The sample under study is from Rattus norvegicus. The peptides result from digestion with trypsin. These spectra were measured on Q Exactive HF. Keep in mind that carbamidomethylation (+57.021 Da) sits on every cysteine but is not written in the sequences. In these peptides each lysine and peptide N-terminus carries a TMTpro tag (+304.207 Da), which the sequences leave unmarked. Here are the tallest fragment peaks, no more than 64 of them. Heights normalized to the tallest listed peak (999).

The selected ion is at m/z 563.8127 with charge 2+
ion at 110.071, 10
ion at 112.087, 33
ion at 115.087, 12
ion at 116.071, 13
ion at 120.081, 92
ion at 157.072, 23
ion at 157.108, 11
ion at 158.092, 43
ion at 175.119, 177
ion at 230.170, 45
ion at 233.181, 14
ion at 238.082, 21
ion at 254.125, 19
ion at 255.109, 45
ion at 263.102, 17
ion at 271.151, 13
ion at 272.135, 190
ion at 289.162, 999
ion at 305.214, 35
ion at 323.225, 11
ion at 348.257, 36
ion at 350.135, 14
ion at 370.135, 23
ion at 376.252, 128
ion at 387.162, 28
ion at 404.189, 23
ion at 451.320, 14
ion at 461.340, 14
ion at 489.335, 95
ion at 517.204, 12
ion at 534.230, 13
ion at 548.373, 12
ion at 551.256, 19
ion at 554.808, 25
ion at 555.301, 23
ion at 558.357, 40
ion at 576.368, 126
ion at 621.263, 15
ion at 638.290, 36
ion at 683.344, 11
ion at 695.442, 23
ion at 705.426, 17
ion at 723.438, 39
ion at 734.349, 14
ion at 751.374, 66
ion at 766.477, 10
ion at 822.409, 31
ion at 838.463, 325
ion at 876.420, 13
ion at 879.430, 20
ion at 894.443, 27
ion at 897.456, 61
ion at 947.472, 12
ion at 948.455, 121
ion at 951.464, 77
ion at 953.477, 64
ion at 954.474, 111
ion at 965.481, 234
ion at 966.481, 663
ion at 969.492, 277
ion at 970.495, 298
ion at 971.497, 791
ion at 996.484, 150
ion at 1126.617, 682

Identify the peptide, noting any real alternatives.
1. ALSFDNR: confident

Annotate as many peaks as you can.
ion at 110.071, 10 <unassigned>
ion at 112.087, 33 <imm(R-NH3)>
ion at 115.087, 12 <unassigned>
ion at 116.071, 13 <unassigned>
ion at 120.081, 92 <imm(F)>
ion at 157.072, 23 <unassigned>
ion at 157.108, 11 <y1-H2O>
ion at 158.092, 43 <y1-NH3>
ion at 175.119, 177 <y1>
ion at 230.170, 45 <unassigned>
ion at 233.181, 14 <unassigned>
ion at 238.082, 21 <unassigned>
ion at 254.125, 19 <unassigned>
ion at 255.109, 45 <unassigned>
ion at 263.102, 17 <unassigned>
ion at 271.151, 13 <y2-H2O>
ion at 272.135, 190 <y2-NH3>
ion at 289.162, 999 <y2>
ion at 305.214, 35 <intact tag>
ion at 323.225, 11 <unassigned>
ion at 348.257, 36 <a1>
ion at 350.135, 14 <internal-SFD>
ion at 370.135, 23 <unassigned>
ion at 376.252, 128 <b1>
ion at 387.162, 28 <y3-NH3>
ion at 404.189, 23 <y3>
ion at 451.320, 14 <unassigned>
ion at 461.340, 14 <a2>
ion at 489.335, 95 <b2>
ion at 517.204, 12 <unassigned>
ion at 534.230, 13 <y4-NH3>
ion at 548.373, 12 <a3>
ion at 551.256, 19 <y4>
ion at 554.808, 25 <parent-H2O++>
ion at 555.301, 23 <parent-NH3++>
ion at 558.357, 40 <b3-H2O>
ion at 576.368, 126 <b3>
ion at 621.263, 15 <y5-NH3>
ion at 638.290, 36 <y5>
ion at 683.344, 11 <unassigned>
ion at 695.442, 23 <a4>
ion at 705.426, 17 <b4-H2O>
ion at 723.438, 39 <b4>
ion at 734.349, 14 <y6-NH3>
ion at 751.374, 66 <y6>
ion at 766.477, 10 <unassigned>
ion at 822.409, 31 <unassigned>
ion at 838.463, 325 <b5>
ion at 876.420, 13 <unassigned>
ion at 879.430, 20 <unassigned>
ion at 894.443, 27 <unassigned>
ion at 897.456, 61 <unassigned>
ion at 947.472, 12 <unassigned>
ion at 948.455, 121 <unassigned>
ion at 951.464, 77 <unassigned>
ion at 953.477, 64 <unassigned>
ion at 954.474, 111 <unassigned>
ion at 965.481, 234 <unassigned>
ion at 966.481, 663 <unassigned>
ion at 969.492, 277 <unassigned>
ion at 970.495, 298 <unassigned>
ion at 971.497, 791 <unassigned>
ion at 996.484, 150 <unassigned>
ion at 1126.617, 682 <parent>

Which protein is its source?
Protein kinase C epsilon type (Prkce, P09216), residues 366 to 372.